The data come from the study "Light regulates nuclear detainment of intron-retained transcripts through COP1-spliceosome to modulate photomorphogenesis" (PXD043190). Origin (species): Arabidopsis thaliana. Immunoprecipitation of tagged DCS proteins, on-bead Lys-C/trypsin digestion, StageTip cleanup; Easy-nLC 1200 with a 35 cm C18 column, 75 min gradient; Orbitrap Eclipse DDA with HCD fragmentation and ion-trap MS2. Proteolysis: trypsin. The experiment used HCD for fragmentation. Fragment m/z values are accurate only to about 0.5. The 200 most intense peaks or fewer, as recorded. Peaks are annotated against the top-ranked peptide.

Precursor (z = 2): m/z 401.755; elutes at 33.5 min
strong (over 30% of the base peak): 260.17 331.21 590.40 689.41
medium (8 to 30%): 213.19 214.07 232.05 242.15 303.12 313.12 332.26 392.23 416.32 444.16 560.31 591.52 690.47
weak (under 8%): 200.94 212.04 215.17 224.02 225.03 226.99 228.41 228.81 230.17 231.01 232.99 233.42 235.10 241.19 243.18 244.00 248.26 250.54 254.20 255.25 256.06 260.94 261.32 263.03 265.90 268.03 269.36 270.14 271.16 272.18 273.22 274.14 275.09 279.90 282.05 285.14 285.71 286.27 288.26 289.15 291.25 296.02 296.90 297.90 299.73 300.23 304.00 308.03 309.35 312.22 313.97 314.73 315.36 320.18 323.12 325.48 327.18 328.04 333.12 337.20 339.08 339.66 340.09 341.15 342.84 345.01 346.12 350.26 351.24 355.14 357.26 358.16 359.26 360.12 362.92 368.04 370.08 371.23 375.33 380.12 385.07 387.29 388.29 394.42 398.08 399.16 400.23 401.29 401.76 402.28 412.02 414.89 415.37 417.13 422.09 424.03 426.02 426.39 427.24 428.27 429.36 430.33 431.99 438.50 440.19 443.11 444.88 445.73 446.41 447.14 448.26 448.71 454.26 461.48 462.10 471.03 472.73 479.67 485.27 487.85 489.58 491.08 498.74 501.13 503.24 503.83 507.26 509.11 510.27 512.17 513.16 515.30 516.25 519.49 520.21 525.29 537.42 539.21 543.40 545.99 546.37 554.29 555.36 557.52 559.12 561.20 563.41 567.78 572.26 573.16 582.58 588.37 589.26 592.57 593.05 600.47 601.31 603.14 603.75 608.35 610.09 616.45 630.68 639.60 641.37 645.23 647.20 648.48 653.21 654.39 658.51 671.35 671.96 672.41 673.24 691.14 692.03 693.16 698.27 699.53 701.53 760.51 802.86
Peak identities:
mz,ion
260.17,y2 +LK
359.26,y3 +V
416.32,y4 +G
590.40,y6 +SS
689.41,y7 +V
213.19,b2 +LV
387.29,b4 +SS
444.16,b5 +G
242.15,y2-H2O
525.29,b6-H2O
388.29,b4 isotope
417.13,y4 isotope
591.52,y6 isotope
690.47,y7 isotope
Proposed peptide: LVSSGVLK
Estimated confidence: 70%
Other candidates: LVSSGVIK (30%)
Precursor neutral mass: 801.495 Da